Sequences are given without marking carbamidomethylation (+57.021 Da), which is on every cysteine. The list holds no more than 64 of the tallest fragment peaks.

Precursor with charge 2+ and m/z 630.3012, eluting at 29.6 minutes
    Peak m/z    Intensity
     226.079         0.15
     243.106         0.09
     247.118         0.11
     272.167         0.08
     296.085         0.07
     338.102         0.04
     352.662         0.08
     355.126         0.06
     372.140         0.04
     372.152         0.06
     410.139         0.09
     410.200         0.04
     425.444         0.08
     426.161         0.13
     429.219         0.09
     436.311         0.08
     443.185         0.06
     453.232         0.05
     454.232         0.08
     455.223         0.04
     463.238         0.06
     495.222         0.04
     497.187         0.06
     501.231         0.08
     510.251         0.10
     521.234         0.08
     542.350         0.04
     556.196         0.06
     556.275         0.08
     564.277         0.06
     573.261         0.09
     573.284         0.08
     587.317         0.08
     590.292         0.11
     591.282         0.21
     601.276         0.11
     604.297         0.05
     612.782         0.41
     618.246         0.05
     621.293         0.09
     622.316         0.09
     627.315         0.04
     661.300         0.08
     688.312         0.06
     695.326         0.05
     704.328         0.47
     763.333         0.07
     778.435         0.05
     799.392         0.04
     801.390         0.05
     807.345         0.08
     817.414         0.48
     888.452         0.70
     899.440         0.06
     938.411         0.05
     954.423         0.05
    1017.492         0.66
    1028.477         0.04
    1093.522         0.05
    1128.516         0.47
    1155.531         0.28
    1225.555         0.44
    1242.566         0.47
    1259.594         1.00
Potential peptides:
#1 NQEAINHMFR (very strong)
Bonds covered: 8 of 9
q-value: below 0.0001
Protein: Glutamyl-tRNA reductase 1 (hemA1, A5FLE3)
Protein's organism: Flavobacterium johnsoniae
Residues whose order the peaks leave open: F9-R10
Assigned peaks:
453.232 y3 +MFR
590.292 y4 +H
704.328 y5 +N
352.662 y5²⁺
817.414 y6 +I
888.452 y7 +A
1017.492 y8 +E
573.284 y9²⁺ +Q
243.106 b2 +NQ
372.152 b3 +E
443.185 b4 +A
556.275 b5 +I
938.411 b8 +NHM
573.261 y4-NH3
1128.516 y9-NH3
564.277 y9-H2O²⁺
226.079 b2-NH3
355.126 b3-NH3
426.161 b4-NH3
621.293 precursor-H2O²⁺
1259.594 precursor

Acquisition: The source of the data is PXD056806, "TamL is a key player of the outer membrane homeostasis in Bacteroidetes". Species of origin: Flavobacterium johnsoniae. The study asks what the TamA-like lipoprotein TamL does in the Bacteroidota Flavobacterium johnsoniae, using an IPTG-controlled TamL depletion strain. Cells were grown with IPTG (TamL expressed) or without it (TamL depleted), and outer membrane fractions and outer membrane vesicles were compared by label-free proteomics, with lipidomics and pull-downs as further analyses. Experimental condition: medium: CYE medium. Enzyme used for proteolysis: trypsin. Instrument of acquisition: timsTOF Pro.